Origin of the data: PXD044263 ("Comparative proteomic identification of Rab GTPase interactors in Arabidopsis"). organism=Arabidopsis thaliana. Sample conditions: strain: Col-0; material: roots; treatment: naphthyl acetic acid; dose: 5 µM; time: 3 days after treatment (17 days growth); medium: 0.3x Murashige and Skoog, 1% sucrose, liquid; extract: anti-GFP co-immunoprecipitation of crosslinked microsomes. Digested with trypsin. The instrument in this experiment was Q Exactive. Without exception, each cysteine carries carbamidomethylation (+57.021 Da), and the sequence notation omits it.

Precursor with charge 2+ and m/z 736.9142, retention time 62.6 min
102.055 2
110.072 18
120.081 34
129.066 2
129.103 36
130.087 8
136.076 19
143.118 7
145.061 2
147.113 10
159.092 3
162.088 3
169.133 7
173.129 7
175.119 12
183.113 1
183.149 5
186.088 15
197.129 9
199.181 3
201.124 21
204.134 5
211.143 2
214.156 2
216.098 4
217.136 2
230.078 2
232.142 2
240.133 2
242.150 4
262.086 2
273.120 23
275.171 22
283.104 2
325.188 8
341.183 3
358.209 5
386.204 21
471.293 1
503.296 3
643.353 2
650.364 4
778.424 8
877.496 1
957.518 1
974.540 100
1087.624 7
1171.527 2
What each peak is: 974.540 is y9 | 120.081 is imm F | 273.120 is SGQ internal | 201.124 is b2 | 386.204 is b4 | 186.088 is GQ internal | 175.119 is y1 | 197.129 is PV internal | 778.424 is y7 | 325.188 is PVQ internal | 173.129 is a2 | 169.133 is PV-CO internal | 1087.624 is y10 | 183.149 is IP-CO internal | 358.209 is a4 | 650.364 is y6 | 242.150 is QI internal | 503.296 is y5 | 145.061 is SG internal | 240.133 is b3-H2O | 214.156 is QI-CO internal | 232.142 is y2 | 211.143 is IP internal | 877.496 is y8 | 957.518 is y9-NH3 | 183.113 is b2-H2O
Peptide: LSGQIPVQFSALGR [confident]
Molecular formula: C66H109N19O19 | Calculated mass: 1471.8147 Da | Mass error: -0.6 ppm | Share of listed intensity explained: 66% | Cleavages seen: 9 of 13